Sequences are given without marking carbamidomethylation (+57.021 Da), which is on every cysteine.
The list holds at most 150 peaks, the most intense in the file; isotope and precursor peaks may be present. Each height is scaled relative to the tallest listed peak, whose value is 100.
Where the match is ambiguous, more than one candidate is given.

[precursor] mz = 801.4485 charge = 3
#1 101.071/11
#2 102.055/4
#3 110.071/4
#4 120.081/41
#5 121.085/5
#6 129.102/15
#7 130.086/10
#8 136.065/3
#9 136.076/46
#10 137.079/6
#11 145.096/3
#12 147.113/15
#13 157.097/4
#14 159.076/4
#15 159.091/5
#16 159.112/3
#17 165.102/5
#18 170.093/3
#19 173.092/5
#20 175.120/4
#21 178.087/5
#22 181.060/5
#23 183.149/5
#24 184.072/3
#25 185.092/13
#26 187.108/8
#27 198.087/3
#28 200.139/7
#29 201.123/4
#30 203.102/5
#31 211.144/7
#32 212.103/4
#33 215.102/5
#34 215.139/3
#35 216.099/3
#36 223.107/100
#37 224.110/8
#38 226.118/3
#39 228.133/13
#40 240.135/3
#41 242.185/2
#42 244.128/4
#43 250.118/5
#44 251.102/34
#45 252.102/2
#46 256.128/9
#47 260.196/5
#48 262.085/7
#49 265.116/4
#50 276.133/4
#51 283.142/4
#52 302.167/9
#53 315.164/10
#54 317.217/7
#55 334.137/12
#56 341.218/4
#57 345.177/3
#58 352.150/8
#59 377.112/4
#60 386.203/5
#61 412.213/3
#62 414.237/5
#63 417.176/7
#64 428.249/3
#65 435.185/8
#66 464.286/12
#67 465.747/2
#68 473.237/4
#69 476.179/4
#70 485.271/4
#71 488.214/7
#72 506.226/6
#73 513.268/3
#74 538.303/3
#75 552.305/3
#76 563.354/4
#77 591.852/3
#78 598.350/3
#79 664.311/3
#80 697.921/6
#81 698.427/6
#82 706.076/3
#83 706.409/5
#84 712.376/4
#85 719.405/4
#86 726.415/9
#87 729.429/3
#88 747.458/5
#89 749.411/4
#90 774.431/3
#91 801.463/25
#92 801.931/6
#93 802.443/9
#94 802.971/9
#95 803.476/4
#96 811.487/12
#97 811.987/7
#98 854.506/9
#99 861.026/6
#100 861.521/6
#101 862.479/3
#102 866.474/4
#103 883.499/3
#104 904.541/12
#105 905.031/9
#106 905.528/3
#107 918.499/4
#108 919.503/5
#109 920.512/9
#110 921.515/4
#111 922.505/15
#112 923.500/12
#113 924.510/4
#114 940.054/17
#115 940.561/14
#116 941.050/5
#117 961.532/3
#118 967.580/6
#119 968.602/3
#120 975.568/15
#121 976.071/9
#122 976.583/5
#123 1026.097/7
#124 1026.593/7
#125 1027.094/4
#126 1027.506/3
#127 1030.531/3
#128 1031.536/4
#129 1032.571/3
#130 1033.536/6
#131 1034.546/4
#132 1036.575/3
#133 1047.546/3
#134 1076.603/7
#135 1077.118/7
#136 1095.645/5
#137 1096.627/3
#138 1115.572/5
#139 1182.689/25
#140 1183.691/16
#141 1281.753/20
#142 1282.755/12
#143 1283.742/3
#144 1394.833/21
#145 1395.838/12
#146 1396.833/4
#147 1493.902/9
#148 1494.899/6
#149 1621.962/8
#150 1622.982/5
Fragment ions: 147.113 y1 +K, 260.196 y2 +I, 317.217 y3 +G, 159.112 y3++, 464.286 y4 +F, 563.354 y5 +V, 726.415 y6 +Y, 854.506 y7 +K, 1095.645 y9 +QL, 1182.689 y10 +S, 591.852 y10++, 1281.753 y11 +V, 1394.833 y12 +L, 697.921 y12++, 1493.902 y13 +V, 747.458 y13++, 1621.962 y14 +Q, 811.487 y14++, 861.026 y15++ +V, 904.541 y16++ +S, 940.054 y17++ +A, 975.568 y18++ +A, 1026.097 y19++ +T, 251.102 b2 +SY, 352.150 b3 +T, 129.102 y1-H2O, 130.086 y1-NH3, 242.185 y2-H2O, 334.137 b3-H2O, 435.185 b4-H2O, 506.226 b5-H2O, 223.107 a2, 145.096 int. TA-CO, 159.076 int. AS, 173.092 int. TA, 185.092 int. TT-H2O, 187.108 int. SV, 198.087 int. SQ-H2O, 200.139 int. VQ-CO, 203.102 int. TT, 216.099 int. SQ, 226.118 int. TAA-H2O, 228.133 int. VQ, 244.128 int. TAA, 265.116 int. YT, 315.164 int. SVQ, 341.218 int. QVL, 345.177 int. TTAA, 386.203 int. ASVQ, 428.249 int. LVSQ, 538.303 int. KYVF, 101.071 Q immonium, 120.081 F immonium, 136.076 Y immonium, 121.085 F immonium 13C, 137.079 Y immonium 13C, 224.110 a2 13C, 698.427 y12++ 13C, 811.987 y14++ 13C, 861.521 y15++ 13C, 940.561 y17++ 13C, 976.071 y18++ 13C, 1026.593 y19++ 13C, 1027.094 y19++ 13C2, 1183.691 y10 13C, 1282.755 y11 13C, 1395.838 y12 13C, 1396.833 y12 13C2, 1494.899 y13 13C
Top candidate: SYTTAASVQVLVSQLKYVFGIK
Estimated confidence: 99%
Alternatives: -
Chemical formula: C112H180N26O32
Theoretical neutral mass: 2401.3257 Da
Precursor error: -0.8 ppm
Explained intensity: 65%
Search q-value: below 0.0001
From protein: Solute carrier family 26 member 6 (Slc26a6, Q8CIW6)
Position in protein: 218-239
Species: Mus musculus
Residues whose order the peaks leave open: S1-Y2, Q14-L15

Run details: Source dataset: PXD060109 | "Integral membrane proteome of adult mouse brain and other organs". The sample comes from Mus musculus. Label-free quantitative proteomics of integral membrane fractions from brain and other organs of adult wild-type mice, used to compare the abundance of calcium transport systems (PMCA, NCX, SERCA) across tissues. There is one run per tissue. Sample conditions: genotype: wild type; material: intestine; extract: integral membrane fraction (carbonate-extracted); time: adult. Digestion protease: trypsin.